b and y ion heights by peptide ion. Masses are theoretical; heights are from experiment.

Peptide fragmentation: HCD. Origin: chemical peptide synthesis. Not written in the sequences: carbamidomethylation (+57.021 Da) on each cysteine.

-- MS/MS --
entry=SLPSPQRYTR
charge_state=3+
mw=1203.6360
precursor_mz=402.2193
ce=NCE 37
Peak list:
175.119 [100](y1+) 201.123 [17](b2+) 276.167 [6](y2+) 362.198 [4](y5++) 385.208 [3](b4+) 410.725 [60](y6++)
439.230 [24](y3+) 454.241 [56](y7++) 502.767 [62](y8++) 595.331 [2](y4+) 723.390 [2](y5+) 820.442 [4](y6+)
907.474 [2](y7+)

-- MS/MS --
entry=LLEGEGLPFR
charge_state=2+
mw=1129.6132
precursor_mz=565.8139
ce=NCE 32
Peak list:
175.119 [8](y1+) 227.175 [42](b2+) 322.187 [2](y2+) 356.218 [3](b3+) 413.239 [1](b4+) 419.240 [43](y3+)
452.730 [1](y8++) 509.272 [1](y9++) 532.324 [5](y4+) 542.282 [1](b5+) 589.346 [36](y5+) 599.304 [1](b6+)
718.388 [9](y6+) 775.410 [58](y7+) 904.452 [100](y8+) 1017.536 [11](y9+)

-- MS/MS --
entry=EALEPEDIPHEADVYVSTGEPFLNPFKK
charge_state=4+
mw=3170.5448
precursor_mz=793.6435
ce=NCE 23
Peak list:
147.113 [4](y1+) 201.087 [18](b2+) 314.171 [10](b3+) 443.214 [8](b4+) 495.792 [10](y8++) 519.329 [4](y4+)
633.372 [3](y5+) 639.348 [4](y11++) 682.864 [7](y12++) 726.700 [2](y19+++) 732.398 [5](y13++) 759.051 [6](y20+++)
796.746 [3](y21+++) 813.930 [4](y14++) 835.088 [3](y22+++) 878.102 [5](y23+++) 897.420 [2](b8+) 910.453 [100](y24+++)
920.978 [2](y16++) 953.468 [10](y25+++) 956.496 [2](y17++) 990.577 [17](y8+) 991.162 [5](y26+++) 1021.017 [6](y18++)
1089.547 [2](y19++) 1138.073 [16](y20++) 1176.641 [3](y10+) 1364.721 [6](y12+) 1365.177 [2](y24++)

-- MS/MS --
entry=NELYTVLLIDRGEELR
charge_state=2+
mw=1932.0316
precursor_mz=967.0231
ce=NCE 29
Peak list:
175.119 [50](y1+) 244.093 [41](b2+) 288.203 [97](y2+) 357.177 [31](b3+) 417.246 [23](y3+) 520.240 [15](b4+)
603.310 [23](y5+) 621.288 [13](b5+) 720.356 [15](b6+) 759.411 [100](y6+) 833.440 [11](b7+) 845.480 [48](y14++)
946.524 [20](b8+) 1174.635 [10](b10+) 1330.737 [9](b11+) 1516.801 [9](b13+) 1645.843 [49](b14+) 1758.927 [20](b15+)

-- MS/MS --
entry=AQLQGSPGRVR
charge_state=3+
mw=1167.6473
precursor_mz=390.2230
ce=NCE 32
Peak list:
175.119 [17](y1+) 200.103 [30](b2+) 292.685 [7](y5++) 313.187 [2](b3+) 364.712 [34](y7++) 428.741 [50](y8++)
485.283 [100](y9++) 549.312 [7](y10++) 584.363 [4](y5+) 728.416 [9](y7+)

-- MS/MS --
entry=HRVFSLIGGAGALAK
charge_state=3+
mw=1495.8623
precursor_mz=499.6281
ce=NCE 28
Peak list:
147.113 [11](y1+) 218.150 [4](y2+) 265.668 [2](y6++) 270.656 [1](b4++) 294.179 [4](y7++) 314.172 [8](b5++)
322.690 [2](y8++) 331.234 [2](y3+) 370.714 [38](b6++) 379.232 [6](y9++) 402.271 [2](y4+) 427.256 [17](b7++)
455.767 [9](b8++) 459.293 [10](y5+) 519.796 [2](b10++) 530.330 [6](y6+) 540.304 [4](b4+) 548.307 [4](b11++)
583.825 [5](b12++) 587.351 [18](y7+) 627.336 [14](b5+) 640.367 [1](b13++) 644.373 [100](y8+) 680.409 [2](y14++)
740.420 [64](b6+) 757.457 [15](y9+) 853.504 [5](b7+)

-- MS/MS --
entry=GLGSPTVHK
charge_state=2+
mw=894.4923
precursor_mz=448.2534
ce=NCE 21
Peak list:
147.113 [8](y1+) 171.113 [44](b2+) 228.134 [10](b3+) 284.172 [9](y2+) 291.174 [6](y5++) 315.166 [24](b4+)
334.690 [6](y6++) 363.201 [32](y7++) 383.240 [2](y3+) 412.219 [1](b5+) 419.743 [7](y8++) 484.288 [2](y4+)
513.267 [1](b6+) 581.341 [63](y5+) 612.335 [2](b7+) 668.373 [10](y6+) 725.394 [100](y7+) 749.394 [7](b8+)

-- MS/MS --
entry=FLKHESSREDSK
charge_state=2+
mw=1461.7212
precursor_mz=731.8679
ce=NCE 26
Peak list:
147.113 [8](y1+) 261.160 [65](b2+) 601.792 [32](y10++) 658.334 [2](y11++) 808.380 [3](y7+) 1202.576 [100](y10+)
1315.660 [2](y11+) 1316.623 [2](b11+)